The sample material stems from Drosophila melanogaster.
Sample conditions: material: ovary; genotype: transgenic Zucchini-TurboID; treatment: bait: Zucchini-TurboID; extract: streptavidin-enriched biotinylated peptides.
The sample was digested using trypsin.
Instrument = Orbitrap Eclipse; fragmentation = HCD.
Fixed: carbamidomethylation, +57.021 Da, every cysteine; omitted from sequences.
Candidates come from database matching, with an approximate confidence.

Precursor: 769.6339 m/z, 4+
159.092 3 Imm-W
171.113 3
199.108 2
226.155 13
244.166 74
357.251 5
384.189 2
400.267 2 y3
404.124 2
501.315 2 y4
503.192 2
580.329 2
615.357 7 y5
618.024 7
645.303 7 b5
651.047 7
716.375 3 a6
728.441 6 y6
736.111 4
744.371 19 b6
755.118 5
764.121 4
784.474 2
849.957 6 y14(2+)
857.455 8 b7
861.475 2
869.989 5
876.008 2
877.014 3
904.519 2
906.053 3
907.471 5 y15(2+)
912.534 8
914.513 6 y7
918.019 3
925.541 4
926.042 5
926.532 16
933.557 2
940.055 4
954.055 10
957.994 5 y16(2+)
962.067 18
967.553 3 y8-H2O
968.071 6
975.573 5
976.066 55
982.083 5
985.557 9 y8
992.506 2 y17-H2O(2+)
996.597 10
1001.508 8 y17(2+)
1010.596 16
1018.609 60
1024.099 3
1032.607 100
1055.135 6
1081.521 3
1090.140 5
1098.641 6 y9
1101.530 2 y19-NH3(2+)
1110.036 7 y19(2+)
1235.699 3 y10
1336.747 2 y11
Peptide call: KINCEVIGCSTDSQFTHLAWINTPRK, probability 98%
PTMs: only the fixed ones; Elemental formula: C133H211N39O41S2; Calculated monoisotopic mass: 3074.5066 Da; Precursor mass error: -0.0 ppm; Backbone bonds with an ion: 16 of 25; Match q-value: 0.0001; Precursor neutral mass: 3074.506 Da; Order taken from the database: K1-E5, G8-C9, S13-F15, P24-K26